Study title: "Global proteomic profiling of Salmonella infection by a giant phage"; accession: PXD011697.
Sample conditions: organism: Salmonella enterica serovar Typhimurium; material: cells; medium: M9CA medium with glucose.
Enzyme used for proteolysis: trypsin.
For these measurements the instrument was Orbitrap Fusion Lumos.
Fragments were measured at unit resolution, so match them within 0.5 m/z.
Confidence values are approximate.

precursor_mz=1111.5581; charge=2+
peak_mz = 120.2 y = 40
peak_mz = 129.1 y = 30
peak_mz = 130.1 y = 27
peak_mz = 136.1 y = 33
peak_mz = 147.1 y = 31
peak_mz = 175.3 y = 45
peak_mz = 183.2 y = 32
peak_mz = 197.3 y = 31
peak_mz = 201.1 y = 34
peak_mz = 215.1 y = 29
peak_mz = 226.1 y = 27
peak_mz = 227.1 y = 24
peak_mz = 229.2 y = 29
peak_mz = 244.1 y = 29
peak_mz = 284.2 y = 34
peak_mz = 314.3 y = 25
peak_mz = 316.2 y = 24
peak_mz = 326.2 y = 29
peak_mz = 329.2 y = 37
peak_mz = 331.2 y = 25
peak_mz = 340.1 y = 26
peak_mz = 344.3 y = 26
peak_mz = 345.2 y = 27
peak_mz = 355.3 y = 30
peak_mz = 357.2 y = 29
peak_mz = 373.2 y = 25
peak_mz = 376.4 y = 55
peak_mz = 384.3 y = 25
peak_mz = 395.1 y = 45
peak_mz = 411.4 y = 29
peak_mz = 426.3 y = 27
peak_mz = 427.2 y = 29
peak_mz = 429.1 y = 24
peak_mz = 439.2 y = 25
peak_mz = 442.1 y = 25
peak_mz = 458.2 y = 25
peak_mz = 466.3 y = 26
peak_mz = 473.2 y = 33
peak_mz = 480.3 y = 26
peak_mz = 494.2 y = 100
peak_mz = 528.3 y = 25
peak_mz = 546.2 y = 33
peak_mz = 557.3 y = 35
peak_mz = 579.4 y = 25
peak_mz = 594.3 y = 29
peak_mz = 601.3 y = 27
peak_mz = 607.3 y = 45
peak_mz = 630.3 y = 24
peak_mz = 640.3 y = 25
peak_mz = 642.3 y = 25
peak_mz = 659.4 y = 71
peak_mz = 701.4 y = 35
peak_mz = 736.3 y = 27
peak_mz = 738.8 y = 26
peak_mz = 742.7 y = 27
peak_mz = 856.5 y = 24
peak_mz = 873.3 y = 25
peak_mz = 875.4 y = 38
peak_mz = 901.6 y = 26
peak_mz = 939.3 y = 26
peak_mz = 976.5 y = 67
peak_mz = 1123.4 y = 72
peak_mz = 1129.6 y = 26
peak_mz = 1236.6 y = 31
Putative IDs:
1. LDVNTC(+57.02)GLLLFTTDGELANR [almost certain, 99%]
PTMs: carbamidomethylation on C6
Elemental formula: C95H156N26O33S
Calculated mass: 2221.1049 Da
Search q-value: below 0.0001
Stretches of unproven order: L1-D2, V3-N4, T5-L8, T13-D14, G15-E16, L17-R20
Matched peaks:
ion	m/z
y4	473.2
y6	659.4
y8	875.4
y9	976.5
y10	1123.4
y11	1236.6
b2	229.2
b4	442.1
b8	873.3
y6-NH3	642.3
a2	201.1
immonium F	120.2